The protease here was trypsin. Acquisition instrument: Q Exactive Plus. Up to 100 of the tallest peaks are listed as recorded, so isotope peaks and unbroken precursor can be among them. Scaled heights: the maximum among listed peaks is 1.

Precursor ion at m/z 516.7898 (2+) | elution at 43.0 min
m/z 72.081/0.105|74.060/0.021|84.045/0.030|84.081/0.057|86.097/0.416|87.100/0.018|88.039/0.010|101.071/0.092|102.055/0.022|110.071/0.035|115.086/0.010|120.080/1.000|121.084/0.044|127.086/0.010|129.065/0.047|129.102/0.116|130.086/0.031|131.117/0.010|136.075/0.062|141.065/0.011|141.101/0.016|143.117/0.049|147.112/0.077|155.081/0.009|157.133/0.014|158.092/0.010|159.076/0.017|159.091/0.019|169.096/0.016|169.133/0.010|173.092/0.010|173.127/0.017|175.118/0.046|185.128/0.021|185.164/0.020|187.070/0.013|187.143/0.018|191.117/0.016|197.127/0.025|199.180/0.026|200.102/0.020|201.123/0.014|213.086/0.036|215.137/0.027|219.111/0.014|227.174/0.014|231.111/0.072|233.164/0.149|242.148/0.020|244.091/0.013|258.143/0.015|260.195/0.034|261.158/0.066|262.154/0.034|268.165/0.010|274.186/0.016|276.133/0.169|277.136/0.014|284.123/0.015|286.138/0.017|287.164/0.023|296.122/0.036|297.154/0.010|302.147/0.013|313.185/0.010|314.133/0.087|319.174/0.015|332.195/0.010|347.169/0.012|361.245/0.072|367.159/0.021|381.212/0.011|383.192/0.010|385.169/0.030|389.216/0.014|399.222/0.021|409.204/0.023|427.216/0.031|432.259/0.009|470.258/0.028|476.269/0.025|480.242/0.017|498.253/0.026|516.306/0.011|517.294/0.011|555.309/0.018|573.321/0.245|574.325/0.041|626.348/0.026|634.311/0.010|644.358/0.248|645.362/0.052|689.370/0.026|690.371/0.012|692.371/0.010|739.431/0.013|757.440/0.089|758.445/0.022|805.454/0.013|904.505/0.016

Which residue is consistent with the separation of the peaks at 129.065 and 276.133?
gap=147.068; residue=phenylalanine (F); residue mass=147.068

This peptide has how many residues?
A total of 10 residues.

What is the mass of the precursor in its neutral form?
The m/z less the proton mass (1.00728), all multiplied by 2, is 1031.565 Da.

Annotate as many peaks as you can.
74.060: imm(T), 84.081: imm(K-NH3), 86.097: imm(L/I), 87.100: imm(L/I) isotope, 88.039: imm(D), 101.071: a2, 120.080: imm(F), 121.084: imm(F) isotope, 129.065: b2, 129.102: y1-H2O, 130.086: y1-NH3, 141.101: AP-CO internal, 147.112: y1, 157.133: LA-CO internal, 169.096: AP internal, 185.128: LA internal, 187.143: TL-CO internal, 191.117: AF-CO internal, 197.127: TL-H2O internal, 213.086: PD internal, 215.137: TL internal, 219.111: AF internal, 233.164: FL-CO internal, 260.195: y2, 261.158: FL internal, 276.133: b3, 277.136: b3 isotope, 284.123: APD internal, 287.164: y5(2+), 296.122: PDT-H2O internal, 314.133: PDT internal, 332.195: AFL internal, 361.245: y3, 385.169: APDT internal, 389.216: b4, 427.216: PDTL internal, 476.269: y4, 555.309: y5-H2O, 573.321: y5, 574.325: y5 isotope, 626.348: y6-H2O, 644.358: y6, 645.362: y6 isotope, 739.431: y7-H2O, 757.440: y7, 758.445: y7 isotope, 904.505: y8

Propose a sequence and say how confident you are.
- GAFLAPDTLK | firm, 99%

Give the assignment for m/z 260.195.
mz=260.195; ion=y2; description=the last 2 residues (LK), charge 1+

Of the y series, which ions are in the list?
y1, y2, y3, y4, y5, y6, y7 and y8.

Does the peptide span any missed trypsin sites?
No missed cleavages.

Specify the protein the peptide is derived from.
Semialdehyde dehydrogenase NAD-binding domain-containing protein (PHATR_36913, B5Y408), residues 296 to 305.